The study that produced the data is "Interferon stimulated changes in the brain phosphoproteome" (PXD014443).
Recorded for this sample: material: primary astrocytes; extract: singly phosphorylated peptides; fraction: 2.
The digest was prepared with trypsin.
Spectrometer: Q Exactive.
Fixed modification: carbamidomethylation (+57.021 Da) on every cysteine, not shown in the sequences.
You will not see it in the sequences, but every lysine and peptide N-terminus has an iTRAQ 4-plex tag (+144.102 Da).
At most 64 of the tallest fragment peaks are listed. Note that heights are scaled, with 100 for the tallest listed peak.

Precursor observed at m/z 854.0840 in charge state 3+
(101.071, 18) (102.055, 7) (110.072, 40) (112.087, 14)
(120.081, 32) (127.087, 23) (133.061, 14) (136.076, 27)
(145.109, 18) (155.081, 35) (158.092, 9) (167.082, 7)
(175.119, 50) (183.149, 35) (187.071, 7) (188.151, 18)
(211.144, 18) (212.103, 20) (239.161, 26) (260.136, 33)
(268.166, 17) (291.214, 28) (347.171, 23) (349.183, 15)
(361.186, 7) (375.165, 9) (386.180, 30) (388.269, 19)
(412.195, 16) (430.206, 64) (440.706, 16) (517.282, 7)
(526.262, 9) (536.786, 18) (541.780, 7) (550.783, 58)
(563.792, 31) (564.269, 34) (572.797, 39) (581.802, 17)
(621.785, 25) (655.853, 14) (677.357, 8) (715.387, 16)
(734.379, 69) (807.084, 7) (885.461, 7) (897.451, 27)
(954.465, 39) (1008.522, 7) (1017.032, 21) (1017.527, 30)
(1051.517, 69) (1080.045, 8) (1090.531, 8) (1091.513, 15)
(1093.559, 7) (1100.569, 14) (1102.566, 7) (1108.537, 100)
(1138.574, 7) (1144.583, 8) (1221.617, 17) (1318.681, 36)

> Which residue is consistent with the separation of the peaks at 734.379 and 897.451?
The gap equals 163.072 and corresponds to tyrosine (Y), which has a residue mass of 163.063.

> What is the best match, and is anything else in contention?
#1 DTS(+79.97)PVRSFQPLGPGYGISQSSR, 99%

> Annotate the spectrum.
m/z 175.119: y1
m/z 349.183: y3
m/z 564.269: y5
m/z 677.357: y6
m/z 734.379: y7
m/z 897.451: y8
m/z 954.465: y9
m/z 1051.517: y10
m/z 526.262: y10^2
m/z 1108.537: y11
m/z 1221.617: y12
m/z 1318.681: y13
m/z 1017.032: y19^2
m/z 260.136: b1
m/z 361.186: b2
m/z 440.706: b6^2
m/z 621.785: b9^2
m/z 158.092: y1-NH3
m/z 1090.531: y11-H2O
m/z 1091.513: y11-NH3
m/z 1008.522: y19-NH3^2
m/z 430.206: b3-H3PO4
m/z 1144.583: b9-H3PO4
m/z 572.797: b9-H3PO4^2
m/z 127.087: int. GP-CO
m/z 155.081: int. GP
m/z 183.149: int. PL-CO
m/z 211.144: int. PL
m/z 212.103: int. GPG
m/z 268.166: int. PLG
m/z 375.165: int. GPGY
m/z 715.387: int. PVRSFQ
m/z 101.071: imm Q
m/z 112.087: imm R-NH3
m/z 120.081: imm F
m/z 136.076: imm Y
m/z 145.109: whole tag
m/z 1017.527: y19^2 iso1

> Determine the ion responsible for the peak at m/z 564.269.
The signal at m/z 564.269 is annotated y5: the last 5 residues (SQSSR), charge 1+.

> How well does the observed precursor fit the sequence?
The error is +2.4 ppm, given a calculated m/z of 854.0820.